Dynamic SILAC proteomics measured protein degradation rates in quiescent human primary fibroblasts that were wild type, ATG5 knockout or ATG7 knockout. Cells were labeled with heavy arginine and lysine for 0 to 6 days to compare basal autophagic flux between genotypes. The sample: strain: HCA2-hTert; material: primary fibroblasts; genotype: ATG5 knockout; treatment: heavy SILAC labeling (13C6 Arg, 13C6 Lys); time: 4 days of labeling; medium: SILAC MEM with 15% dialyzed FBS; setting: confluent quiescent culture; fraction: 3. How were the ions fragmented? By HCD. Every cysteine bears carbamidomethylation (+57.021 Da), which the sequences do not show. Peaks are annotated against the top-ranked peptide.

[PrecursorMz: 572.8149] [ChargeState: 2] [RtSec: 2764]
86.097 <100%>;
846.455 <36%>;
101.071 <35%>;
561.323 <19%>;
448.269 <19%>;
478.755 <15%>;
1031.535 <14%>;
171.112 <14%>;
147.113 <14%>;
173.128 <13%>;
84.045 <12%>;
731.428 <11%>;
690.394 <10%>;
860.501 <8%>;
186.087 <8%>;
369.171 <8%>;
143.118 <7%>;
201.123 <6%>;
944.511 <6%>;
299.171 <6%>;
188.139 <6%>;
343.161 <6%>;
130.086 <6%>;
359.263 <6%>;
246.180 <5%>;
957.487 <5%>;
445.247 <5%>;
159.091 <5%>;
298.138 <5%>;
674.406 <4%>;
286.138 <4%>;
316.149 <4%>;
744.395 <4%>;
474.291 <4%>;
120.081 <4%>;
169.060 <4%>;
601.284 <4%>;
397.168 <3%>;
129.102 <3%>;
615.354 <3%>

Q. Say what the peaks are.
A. y1 (147.113) | y2 (246.180) | y3 (359.263) | y4 (474.291) | y5 (561.323) | y6 (674.406) | y7 (731.428) | y8 (846.455) | y10 (1031.535) | b2 (171.112) | b3 (299.171) | y1-H2O (129.102) | y1-NH3 (130.086) | y9-NH3 (957.487) | y9-H2O^2 (478.755) | b4-NH3 (397.168) | a2 (143.118) | IS-CO internal (173.128) | GQ internal (186.087) | IS internal (201.123) | N(deam)GI internal (286.138) | ISD-H2O internal (298.138) | ISD internal (316.149) | imm Q-NH3 (84.045) | imm L/I (86.097) | imm Q (101.071)

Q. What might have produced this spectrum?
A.
- LGQN(deam)GISDLVK: 0.99